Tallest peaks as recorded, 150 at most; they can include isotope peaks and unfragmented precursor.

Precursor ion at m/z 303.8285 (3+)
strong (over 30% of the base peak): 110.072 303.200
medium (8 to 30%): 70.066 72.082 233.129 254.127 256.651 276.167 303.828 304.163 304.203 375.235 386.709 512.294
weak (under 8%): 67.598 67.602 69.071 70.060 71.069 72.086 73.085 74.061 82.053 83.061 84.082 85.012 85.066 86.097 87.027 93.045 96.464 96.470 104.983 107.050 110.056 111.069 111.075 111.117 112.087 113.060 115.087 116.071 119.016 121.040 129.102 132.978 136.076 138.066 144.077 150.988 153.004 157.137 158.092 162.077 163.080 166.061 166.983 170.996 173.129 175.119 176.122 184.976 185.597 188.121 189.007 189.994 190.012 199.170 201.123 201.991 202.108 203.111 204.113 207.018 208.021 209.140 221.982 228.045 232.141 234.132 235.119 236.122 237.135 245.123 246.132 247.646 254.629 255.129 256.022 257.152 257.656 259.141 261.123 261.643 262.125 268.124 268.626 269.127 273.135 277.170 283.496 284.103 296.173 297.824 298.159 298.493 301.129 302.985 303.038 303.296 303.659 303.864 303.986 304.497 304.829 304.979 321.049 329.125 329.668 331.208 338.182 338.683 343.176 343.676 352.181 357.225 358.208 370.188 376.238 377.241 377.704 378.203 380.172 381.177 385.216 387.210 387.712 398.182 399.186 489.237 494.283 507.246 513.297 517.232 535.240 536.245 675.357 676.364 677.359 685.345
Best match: HPYHVTR (high)
Modifications: none; Mass error: +2.2 ppm; Backbone bonds with an ion: 6 of 6; Stretches of unproven order: none
Fragment annotation: imm P at 70.066 | imm P isotope at 71.069 | imm V at 72.082 | imm V isotope at 73.085 | imm T at 74.061 | imm H at 110.072 | imm H isotope at 111.075 | imm R-NH3 at 112.087 | imm Y at 136.076 | y1-NH3 at 158.092 | internal VT-CO at 173.129 | y1 at 175.119 | y1 isotope at 176.122 | y3^2+ at 188.121 | internal VT at 201.123 | internal HV-CO at 209.140 | internal PY-CO at 233.129 | internal PY-CO isotope at 234.132 | b2 at 235.119 | b2 isotope at 236.122 | internal HV at 237.135 | y4-H2O^2+ at 247.646 | y4^2+ at 256.651 | y4^2+ isotope at 257.152 | y4^2+ 2nd isotope at 257.656 | y2-NH3 at 259.141 | internal PY at 261.123 | internal PY isotope at 262.125 | b4^2+ at 268.124 | b4^2+ isotope at 268.626 | b4^2+ 2nd isotope at 269.127 | internal YH-CO at 273.135 | y2 at 276.167 | y2 isotope at 277.170 | precursor-H2O^3+ at 297.824 | precursor-H2O^3+ isotope at 298.159 | precursor-H2O^3+ 2nd isotope at 298.493 | internal YH at 301.129 | precursor^3+ at 303.828 | precursor^3+ isotope at 304.163 | precursor^3+ 2nd isotope at 304.497 | precursor^3+ 3rd isotope at 304.829 | y5-NH3^2+ at 329.668 | y5^2+ at 338.182 | y5^2+ isotope at 338.683 | y3-H2O at 357.225 | y3-NH3 at 358.208 | a3 at 370.188 | y3 at 375.235 | y3 isotope at 376.238 | y3 2nd isotope at 377.241 | y6-H2O^2+ at 377.704 | y6-H2O^2+ isotope at 378.203 | b3-H2O at 380.172 | b3-H2O isotope at 381.177 | y6^2+ at 386.709 | y6^2+ isotope at 387.210 | y6^2+ 2nd isotope at 387.712 | b3 at 398.182 | b3 isotope at 399.186 | y4-H2O at 494.283 | a4 at 507.246 | y4 at 512.294 | y4 isotope at 513.297 | b4-H2O at 517.232 | b4 at 535.240 | b4 isotope at 536.245 | y5 at 675.357 | y5 isotope at 676.364

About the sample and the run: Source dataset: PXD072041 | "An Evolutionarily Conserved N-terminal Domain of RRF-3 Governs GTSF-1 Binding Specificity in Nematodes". Species listed for the study: Caenorhabditis briggsae and Pristionchus pacificus. The sample: material: whole animals (gravid adults); genotype: wild type; treatment: IgG control (rabbit IgG); time: adult; extract: immunoprecipitation. The proteins underwent trypsin digestion. Mass spectrometer Q Exactive Plus, fragmentation HCD.